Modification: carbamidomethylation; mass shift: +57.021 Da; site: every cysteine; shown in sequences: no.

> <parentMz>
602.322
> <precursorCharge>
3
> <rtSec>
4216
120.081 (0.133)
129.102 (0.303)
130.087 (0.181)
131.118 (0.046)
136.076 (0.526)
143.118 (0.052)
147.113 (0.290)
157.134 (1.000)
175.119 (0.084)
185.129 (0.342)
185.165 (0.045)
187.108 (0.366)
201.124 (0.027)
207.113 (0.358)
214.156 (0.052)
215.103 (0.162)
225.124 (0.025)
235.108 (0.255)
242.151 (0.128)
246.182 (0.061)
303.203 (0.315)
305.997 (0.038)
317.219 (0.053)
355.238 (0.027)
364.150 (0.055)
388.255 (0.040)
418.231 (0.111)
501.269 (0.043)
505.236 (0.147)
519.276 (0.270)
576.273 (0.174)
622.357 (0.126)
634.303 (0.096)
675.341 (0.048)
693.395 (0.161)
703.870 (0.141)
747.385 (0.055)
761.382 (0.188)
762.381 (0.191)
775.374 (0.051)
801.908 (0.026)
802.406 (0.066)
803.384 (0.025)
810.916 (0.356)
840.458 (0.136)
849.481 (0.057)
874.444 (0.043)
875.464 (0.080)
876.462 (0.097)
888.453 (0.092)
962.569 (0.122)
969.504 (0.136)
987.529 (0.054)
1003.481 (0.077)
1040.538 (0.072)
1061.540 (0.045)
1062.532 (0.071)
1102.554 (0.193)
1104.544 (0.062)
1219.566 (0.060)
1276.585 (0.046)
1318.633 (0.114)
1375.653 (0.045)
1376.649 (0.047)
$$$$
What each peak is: y1 +K at 147.113, y2 +V at 246.182, y3 +G at 303.203, y4 +N(+0.98) at 418.231, y5 +T at 519.276, y6 +D at 634.303, y7 +L at 747.385, y12²⁺ at 703.870, y13²⁺ +D at 761.382, y14²⁺ +V at 810.916, b2 +AI at 185.129, y1-H2O at 129.102, y1-NH3 at 130.087, y5-H2O at 501.269, y14-H2O²⁺ at 801.908, y14-NH3²⁺ at 802.406, a2 at 157.134, int(VD-CO) at 187.108, int(VD) at 215.103, immonium F at 120.081
Shortlist:
1) AIVDINREFLDTN(+0.98)GVK, probability 99%
Modifications: deamidation on N13
Calculated monoisotopic mass: 1803.9367 Da
Intensity explained: 51%
Bond coverage: 10 of 15
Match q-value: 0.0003
Organism: Clostridioides difficile
Order taken from the database: A1-I2, I5-F9

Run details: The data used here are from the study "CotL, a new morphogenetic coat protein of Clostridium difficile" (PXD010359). Origin (species): Clostridioides difficile 630. Conditions of this sample: strain: 630; material: spores; extract: total spore proteins, urea 8 M. Digestion of the proteins employed trypsin. The peptide ions were fragmented by HCD; the mass spectrometer was Q Exactive HF.